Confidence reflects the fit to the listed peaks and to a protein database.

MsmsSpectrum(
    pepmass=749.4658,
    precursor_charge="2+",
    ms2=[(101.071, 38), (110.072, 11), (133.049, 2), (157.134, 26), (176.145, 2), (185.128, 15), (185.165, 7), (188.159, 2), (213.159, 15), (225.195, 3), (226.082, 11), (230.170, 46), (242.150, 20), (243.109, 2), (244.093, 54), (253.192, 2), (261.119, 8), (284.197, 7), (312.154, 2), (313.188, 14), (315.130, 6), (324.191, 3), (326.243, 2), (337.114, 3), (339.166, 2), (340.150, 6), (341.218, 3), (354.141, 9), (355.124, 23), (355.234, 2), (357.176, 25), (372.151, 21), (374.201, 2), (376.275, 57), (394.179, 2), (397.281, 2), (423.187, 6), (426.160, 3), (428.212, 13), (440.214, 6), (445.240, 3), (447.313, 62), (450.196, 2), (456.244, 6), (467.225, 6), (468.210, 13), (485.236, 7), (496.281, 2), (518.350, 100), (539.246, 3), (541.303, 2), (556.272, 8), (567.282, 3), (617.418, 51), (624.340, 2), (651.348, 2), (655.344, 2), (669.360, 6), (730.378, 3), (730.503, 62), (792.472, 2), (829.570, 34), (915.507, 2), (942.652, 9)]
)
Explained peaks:
* 101.071 = imm(Q)
* 157.134 = a2
* 185.128 = b2
* 185.165 = internal LV-CO
* 213.159 = internal LV
* 230.170 = whole tag
* 242.150 = internal LQ
* 244.093 = internal QD
* 284.197 = internal LVA
* 313.188 = b3
* 326.243 = internal LVL
* 341.218 = internal QLV
* 355.234 = internal LVAA
* 357.176 = internal LQD
* 372.151 = internal QDQ
* 376.275 = y1
* 428.212 = b4
* 447.313 = y2
* 456.244 = internal DQLV
* 485.236 = internal LQDQ
* 518.350 = y3
* 539.246 = b5-NH3
* 556.272 = b5
* 617.418 = y4
* 651.348 = b6-H2O
* 669.360 = b6
* 730.503 = y5
* 829.570 = y6
* 942.652 = y7
Call: ALQDQLVLVAAK(tmt)
Confidence: 99%
Mods: a TMT 6/10/11-plex tag on K12; Chemical formula: C65[13C]4H121N16[15N]O19; Share of listed intensity explained: 82%; Protein match: Angiotensinogen (AGT, P01019); Protein positions: 74-85; Observed mass: 1496.917 Da; Stretches of unproven order: A1-L2

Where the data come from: This sample is of Homo sapiens origin. The sample: material: secretome (cell culture supernatant). Digestion enzyme: trypsin. Source instrument: Q Exactive.